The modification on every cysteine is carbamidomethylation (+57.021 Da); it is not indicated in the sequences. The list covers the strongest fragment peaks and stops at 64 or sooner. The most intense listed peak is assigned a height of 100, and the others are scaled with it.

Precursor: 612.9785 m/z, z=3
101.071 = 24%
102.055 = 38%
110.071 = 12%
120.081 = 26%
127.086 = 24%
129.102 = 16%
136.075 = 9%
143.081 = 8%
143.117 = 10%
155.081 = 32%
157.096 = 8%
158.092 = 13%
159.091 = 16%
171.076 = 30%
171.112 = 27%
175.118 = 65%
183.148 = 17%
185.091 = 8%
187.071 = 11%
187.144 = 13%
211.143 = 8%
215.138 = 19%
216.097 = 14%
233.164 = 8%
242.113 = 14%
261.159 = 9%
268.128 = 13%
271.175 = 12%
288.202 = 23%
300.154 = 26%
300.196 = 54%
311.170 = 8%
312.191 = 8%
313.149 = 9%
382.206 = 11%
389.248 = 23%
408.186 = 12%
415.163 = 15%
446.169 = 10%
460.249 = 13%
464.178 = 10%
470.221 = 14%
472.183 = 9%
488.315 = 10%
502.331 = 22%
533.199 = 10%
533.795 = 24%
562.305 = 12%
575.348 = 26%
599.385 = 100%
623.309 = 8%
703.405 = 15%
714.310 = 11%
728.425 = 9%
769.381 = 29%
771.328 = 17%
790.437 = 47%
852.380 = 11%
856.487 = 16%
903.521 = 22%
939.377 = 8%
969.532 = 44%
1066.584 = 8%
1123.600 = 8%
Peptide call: IGEP[+15.9949]GP[+15.9949]MGPP[+15.9949]GAEPLTLR
P(correct): 40%
Competing matches: IGEP[+15.9949]GPM[+15.9949]GPP[+15.9949]GAEPLTLR (35%); another sequence or form (25%)
The fragments leave the site open.
Ion assignments, assuming the first:
101.071 = 24% "none"
102.055 = 38% "Imm-E"
110.071 = 12% "none"
120.081 = 26% "none"
127.086 = 24% "internal GP-CO"
129.102 = 16% "none"
136.075 = 9% "none"
143.081 = 8% "internal P[+15.9949]G-CO"
143.117 = 10% "a_2+"
155.081 = 32% "internal GP"
157.096 = 8% "none"
158.092 = 13% "y_1-NH3+"
159.091 = 16% "none"
171.076 = 30% "internal P[+15.9949]G"
171.112 = 27% "b_2+"
175.118 = 65% "y_1+"
183.148 = 17% "internal PL-CO"
185.091 = 8% "none"
187.071 = 11% "internal GE"
187.144 = 13% "internal LT-CO"
211.143 = 8% "internal PL"
215.138 = 19% "internal LT"
216.097 = 14% "none"
233.164 = 8% "none"
242.113 = 14% "internal P[+15.9949]GA"
261.159 = 9% "none"
268.128 = 13% "internal GPP[+15.9949]"
271.175 = 12% "y_2-NH3+"
288.202 = 23% "y_2+"
300.154 = 26% "b_3+"
300.196 = 54% "y_5++"
311.170 = 8% "none"
312.191 = 8% "internal PLT"
313.149 = 9% "none"
382.206 = 11% "none"
389.248 = 23% "y_3+"
408.186 = 12% "none"
415.163 = 15% "internal P[+15.9949]GP[+15.9949]M"
446.169 = 10% "none"
460.249 = 13% "none"
464.178 = 10% "none"
470.221 = 14% "b_5+"
472.183 = 9% "internal P[+15.9949]GP[+15.9949]MG"
488.315 = 10% "none"
502.331 = 22% "y_4+"
533.199 = 10% "none"
533.795 = 24% "y_10++"
562.305 = 12% "y_11++"
575.348 = 26% "none"
599.385 = 100% "y_5+"
623.309 = 8% "none"
703.405 = 15% "none"
714.310 = 11% "b_7+"
728.425 = 9% "y_6+"
769.381 = 29% "y_15++"
771.328 = 17% "b_8+"
790.437 = 47% "none"
852.380 = 11% "none"
856.487 = 16% "y_8+"
903.521 = 22% "none"
939.377 = 8% "none"
969.532 = 44% "y_9+"
1066.584 = 8% "y_10+"
1123.600 = 8% "y_11+"

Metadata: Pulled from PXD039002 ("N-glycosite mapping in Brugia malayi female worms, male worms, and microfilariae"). The biological material was derived from Brugia malayi. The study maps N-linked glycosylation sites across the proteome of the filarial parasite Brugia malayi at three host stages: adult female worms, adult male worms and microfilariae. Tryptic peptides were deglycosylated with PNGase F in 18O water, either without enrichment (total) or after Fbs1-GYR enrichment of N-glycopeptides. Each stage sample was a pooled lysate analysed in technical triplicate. The sample: material: whole worms; time: adult male; treatment: PNGase F deglycosylation in 18O water; extract: total tryptic peptides (no enrichment). Proteolysis: trypsin. Recorded on Q Exactive.